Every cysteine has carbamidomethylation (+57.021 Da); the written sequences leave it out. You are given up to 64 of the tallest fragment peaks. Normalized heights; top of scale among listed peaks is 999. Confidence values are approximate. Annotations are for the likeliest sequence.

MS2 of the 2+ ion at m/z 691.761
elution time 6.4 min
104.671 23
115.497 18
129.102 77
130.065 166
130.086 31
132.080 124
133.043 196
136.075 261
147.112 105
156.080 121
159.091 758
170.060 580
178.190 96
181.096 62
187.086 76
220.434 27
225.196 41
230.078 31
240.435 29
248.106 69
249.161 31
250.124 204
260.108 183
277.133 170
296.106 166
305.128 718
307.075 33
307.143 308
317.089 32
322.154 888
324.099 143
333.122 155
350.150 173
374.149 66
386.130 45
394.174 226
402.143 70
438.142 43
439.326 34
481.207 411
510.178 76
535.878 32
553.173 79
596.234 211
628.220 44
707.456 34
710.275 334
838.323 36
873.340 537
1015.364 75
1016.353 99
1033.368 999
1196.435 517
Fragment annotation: [(147.11, "y1"), (307.14, "y2"), (394.17, "y3"), (481.21, "y4"), (596.23, "y5"), (710.28, "y6"), (873.34, "y7"), (1033.37, "y8"), (1196.44, "y9"), (350.15, "b2"), (510.18, "b3"), (129.10, "y1-18"), (130.09, "y1-17"), (1015.36, "y8-18"), (322.15, "a2"), (230.08, "int. ND"), (296.11, "int. YC-28"), (324.10, "int. YC"), (438.14, "int. CYN"), (553.17, "int. CYND"), (133.04, "imm C(cam)"), (136.08, "imm Y"), (159.09, "imm W")]
Top hit: WYCYNDSSCK [99%]
Elemental formula: C59H79N15O20S2
Explained intensity: 66%
Measured neutral mass: 1381.507 Da
Residues whose order the peaks leave open: none

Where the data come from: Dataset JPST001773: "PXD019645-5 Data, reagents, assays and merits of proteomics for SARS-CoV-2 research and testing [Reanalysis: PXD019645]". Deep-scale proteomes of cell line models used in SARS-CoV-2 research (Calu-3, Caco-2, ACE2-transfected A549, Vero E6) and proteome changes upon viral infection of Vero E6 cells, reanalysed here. Proteins were digested with trypsin. Spectra from Orbitrap Fusion Lumos.